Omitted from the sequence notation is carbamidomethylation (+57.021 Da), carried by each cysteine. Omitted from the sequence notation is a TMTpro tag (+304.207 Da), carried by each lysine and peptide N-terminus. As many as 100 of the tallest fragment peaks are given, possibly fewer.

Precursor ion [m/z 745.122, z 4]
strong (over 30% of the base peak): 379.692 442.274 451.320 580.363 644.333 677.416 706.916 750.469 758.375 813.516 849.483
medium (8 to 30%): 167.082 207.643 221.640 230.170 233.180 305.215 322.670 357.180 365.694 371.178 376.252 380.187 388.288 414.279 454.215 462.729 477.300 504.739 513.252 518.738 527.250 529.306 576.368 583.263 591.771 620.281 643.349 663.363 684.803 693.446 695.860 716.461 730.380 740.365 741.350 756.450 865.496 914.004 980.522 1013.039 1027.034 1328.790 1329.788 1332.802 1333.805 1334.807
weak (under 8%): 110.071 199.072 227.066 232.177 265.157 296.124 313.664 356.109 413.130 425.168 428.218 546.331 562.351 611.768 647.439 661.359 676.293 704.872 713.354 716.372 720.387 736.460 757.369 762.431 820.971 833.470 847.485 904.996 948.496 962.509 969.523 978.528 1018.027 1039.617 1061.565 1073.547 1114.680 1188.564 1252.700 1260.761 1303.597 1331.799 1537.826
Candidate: HSDNPS(+79.97)EEGEVKDDGLEK, probability 0.99
Modified residues: phosphorylation on S6
Molecular formula: C104[13C]21H201N26[15N]6O48P
Calculated mass: 2976.4535 Da
Intensity explained: 59%
Protein match: Chromodomain-helicase-DNA-binding protein 2 (CHD2, O14647)
Neutral mass: 2976.459 Da
Order taken from the database: none
Fragment matches:
imm H 110.07
b1++ 221.64
b2++ 265.16
intact tag 305.22
b3-H2O++ 313.66
b3++ 322.67
b4-NH3++ 371.18
b4++ 379.69
a1 414.28
b5++ 428.22
b1 442.27
y1 451.32
b6-H3PO4++ 462.73
b7-H3PO4++ 527.25
b2 529.31
y2-H2O 562.35
y2 580.36
b8-H3PO4++ 591.77
b9-H3PO4++ 620.28
b3 644.33
KDD internal 663.36
b10-H3PO4++ 684.80
y3 693.45
y7++ 706.92
KDDG internal 720.39
a4 730.38
b4-H2O 740.37
b4-NH3 741.35
y4 750.47
y8++ 756.45
b4 758.38
VKDD internal 762.43
y9++ 820.97
y5-H2O 847.49
y10++ 849.48
y5 865.50
y11-H2O++ 905.00
y11++ 914.00
y6-H2O 962.51
y12-H2O++ 969.52
y12++ 978.53
y6 980.52
y13-H3PO4++ 1013.04
y14-H3PO4++ 1061.57

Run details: Source species: Homo sapiens. The sample: strain: HEC-50B; material: cells; time: 12 days culture; extract: phosphopeptides (Fe-NTA enrichment); mixed conditions: wild type and MAPK14 knockout, 2D monolayer and 3D spheroid; fraction: 4. Protease used: trypsin. Data were collected with HCD fragmentation on Orbitrap Exploris 480.